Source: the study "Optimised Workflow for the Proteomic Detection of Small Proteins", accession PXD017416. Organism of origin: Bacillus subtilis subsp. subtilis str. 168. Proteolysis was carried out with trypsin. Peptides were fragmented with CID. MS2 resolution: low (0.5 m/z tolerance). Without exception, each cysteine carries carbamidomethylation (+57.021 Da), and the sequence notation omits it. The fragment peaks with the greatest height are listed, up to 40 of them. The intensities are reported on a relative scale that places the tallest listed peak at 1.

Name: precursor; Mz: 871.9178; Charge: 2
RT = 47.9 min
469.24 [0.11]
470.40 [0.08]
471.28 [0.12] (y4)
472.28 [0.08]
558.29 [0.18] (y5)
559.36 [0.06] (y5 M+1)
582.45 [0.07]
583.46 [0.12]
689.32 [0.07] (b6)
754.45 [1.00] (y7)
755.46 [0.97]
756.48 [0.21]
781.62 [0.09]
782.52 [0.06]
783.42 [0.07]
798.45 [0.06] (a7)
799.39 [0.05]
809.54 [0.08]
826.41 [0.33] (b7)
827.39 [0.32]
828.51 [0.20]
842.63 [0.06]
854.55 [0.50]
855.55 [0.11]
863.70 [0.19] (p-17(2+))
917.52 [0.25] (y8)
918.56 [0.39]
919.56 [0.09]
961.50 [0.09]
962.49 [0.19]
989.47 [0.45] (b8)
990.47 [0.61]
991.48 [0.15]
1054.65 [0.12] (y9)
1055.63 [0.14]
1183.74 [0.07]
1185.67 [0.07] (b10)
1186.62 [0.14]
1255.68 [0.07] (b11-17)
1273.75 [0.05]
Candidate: [Gln->pyro-Glu]-QASYQQHYPVSPAQR
Confidence: good
Molecular formula: C77H111N23O24
Theoretical neutral mass: 1741.8172 Da
Precursor error: +2.2 ppm
Backbone bonds with an ion: 5 of 14
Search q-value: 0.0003
Organism: Bacillus subtilis
Neutral mass: 1741.821 Da